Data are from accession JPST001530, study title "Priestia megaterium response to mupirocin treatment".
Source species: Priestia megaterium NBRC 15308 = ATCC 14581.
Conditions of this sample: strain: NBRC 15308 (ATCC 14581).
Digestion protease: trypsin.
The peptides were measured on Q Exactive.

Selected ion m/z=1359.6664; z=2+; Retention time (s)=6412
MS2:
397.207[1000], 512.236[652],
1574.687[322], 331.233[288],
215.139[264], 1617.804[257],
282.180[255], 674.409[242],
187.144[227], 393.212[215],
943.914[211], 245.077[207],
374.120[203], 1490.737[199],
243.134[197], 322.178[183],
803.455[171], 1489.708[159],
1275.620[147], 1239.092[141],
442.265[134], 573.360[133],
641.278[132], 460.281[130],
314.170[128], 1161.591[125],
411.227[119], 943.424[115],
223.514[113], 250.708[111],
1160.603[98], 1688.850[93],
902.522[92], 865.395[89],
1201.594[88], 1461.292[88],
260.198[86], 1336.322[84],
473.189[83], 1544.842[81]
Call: ELPALDDEFAKDVDEEVETLEALK
Confidence: 0.99
PTMs: none; Chemical formula: C119H188N26O46; Calculated mass: 2717.3171 Da; Share of listed intensity explained: 75%; Bond coverage: 14 of 23; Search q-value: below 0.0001; Order not fixed by the main ion series: E1-L2, P3-A4, L5-F9, D12-V13, L23-K24
Identified fragments: a2 = 215.139 | b2 = 243.134 | int. DE = 245.077 | y2 = 260.198 | int. LPA = 282.180 | int. LEA = 314.170 | b3-H2O = 322.178 | y3 = 331.233 | int. DEE = 374.120 | b4-H2O = 393.212 | int. PALD = 397.207 | b4 = 411.227 | y4-H2O = 442.265 | y4 = 460.281 | int. LDDE = 473.189 | int. PALDD = 512.236 | y5 = 573.360 | int. PALDDE = 641.278 | y6 = 674.409 | y7 = 803.455 | b8-H2O = 865.395 | y8 = 902.522 | y10 = 1160.603 | y11 = 1275.620 | y13 = 1489.708 | y14 = 1617.804 | y15 = 1688.850